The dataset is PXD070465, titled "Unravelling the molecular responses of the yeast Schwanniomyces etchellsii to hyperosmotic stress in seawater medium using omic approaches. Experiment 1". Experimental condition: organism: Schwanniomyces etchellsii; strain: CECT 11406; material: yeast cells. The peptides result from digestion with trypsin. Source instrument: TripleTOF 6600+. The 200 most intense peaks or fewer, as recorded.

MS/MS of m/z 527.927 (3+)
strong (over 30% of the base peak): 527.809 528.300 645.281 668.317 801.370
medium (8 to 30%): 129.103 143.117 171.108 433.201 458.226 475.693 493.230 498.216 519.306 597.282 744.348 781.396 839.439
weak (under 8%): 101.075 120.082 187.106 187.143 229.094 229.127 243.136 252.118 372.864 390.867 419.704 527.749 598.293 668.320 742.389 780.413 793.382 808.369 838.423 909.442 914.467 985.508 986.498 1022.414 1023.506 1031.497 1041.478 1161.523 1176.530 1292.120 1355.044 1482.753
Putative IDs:
1. NKADTDVGLAVC(+57.02)YR - 0.90
Monoisotopic mass: 1580.7617 Da
Share of listed intensity explained: 42%
Cleavages seen: 6 of 13
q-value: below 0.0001
Measured neutral mass: 1580.759 Da
Identified fragments: {"498.216": "y3", "597.282": "y4", "668.317": "y5", "781.396": "y6", "838.423": "y7", "645.281": "b6", "744.348": "b7", "801.370": "b8", "914.467": "b9", "985.508": "b10"}